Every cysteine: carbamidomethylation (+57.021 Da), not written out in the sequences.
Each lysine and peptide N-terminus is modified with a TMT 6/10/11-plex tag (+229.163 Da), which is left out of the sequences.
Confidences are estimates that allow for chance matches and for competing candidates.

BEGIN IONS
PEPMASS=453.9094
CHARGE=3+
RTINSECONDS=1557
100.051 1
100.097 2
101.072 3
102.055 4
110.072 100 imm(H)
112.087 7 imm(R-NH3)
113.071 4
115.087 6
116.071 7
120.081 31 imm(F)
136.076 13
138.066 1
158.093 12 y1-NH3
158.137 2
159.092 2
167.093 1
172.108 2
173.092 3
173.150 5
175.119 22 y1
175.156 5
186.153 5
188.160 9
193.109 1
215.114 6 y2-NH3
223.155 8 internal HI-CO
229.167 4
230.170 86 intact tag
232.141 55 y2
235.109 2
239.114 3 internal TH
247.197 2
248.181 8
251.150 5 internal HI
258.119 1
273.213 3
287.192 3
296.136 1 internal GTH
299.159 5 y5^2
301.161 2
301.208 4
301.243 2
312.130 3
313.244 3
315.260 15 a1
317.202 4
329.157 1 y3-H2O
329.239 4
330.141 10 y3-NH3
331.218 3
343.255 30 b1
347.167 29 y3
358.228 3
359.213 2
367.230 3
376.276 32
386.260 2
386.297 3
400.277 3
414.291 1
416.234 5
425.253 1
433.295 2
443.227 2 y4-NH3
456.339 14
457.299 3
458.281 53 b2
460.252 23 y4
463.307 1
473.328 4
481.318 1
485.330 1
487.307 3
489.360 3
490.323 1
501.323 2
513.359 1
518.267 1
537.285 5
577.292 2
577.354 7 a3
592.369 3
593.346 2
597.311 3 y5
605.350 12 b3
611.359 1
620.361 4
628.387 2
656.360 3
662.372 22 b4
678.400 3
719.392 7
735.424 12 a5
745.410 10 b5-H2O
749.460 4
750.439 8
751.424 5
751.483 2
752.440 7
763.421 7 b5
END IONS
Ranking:
#1 IDFGTHIN(deam)GR (99%)
PTMs: deamidation on N8; Molecular formula: C57[13C]4H95N16[15N]O18; Mass error: -6.0 ppm; Observed mass: 1358.706 Da; Stretches of unproven order: none

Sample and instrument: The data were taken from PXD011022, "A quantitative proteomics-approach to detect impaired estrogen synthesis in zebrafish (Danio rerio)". Species: Danio rerio. Sample conditions: material: testis; time: 21 days exposure. Enzymatic digestion was performed using trypsin. Measurements were performed with Q Exactive as the instrument.